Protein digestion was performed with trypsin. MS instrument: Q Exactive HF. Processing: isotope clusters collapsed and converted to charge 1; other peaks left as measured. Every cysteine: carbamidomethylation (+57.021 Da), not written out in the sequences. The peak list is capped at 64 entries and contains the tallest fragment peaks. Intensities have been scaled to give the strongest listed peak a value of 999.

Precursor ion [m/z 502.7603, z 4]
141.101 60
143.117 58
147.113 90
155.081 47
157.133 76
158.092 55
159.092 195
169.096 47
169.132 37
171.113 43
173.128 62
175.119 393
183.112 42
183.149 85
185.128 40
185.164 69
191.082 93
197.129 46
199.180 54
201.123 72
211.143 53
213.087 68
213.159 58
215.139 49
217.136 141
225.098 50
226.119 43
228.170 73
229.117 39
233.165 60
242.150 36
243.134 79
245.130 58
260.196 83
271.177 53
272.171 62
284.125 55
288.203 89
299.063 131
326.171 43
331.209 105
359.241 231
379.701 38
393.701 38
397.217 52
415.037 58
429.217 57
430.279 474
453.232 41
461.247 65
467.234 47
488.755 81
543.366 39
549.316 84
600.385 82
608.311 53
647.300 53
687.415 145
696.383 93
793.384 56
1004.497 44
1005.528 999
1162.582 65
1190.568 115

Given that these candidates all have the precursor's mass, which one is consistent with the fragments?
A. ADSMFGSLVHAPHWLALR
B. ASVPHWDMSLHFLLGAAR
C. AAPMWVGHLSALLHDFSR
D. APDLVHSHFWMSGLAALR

Answer: D
The b and y ion matches total 3 for A, 2 for B, 1 for C and 12 for D.

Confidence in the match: 0.99
Fragment matches: 141.101 a(2), 158.092 y(1)-17, 159.092 imm. W, 169.096 b(2), 175.119 y(1), 242.150 internal GLA, 271.177 y(2)-17, 284.125 b(3), 288.203 y(2), 326.171 internal PDL, 359.241 y(3), 429.217 b(8)(2+), 430.279 y(4), 543.366 y(5), 600.385 y(6), 687.415 y(7), 1004.497 b(9), 1162.582 a(10), 1190.568 b(10)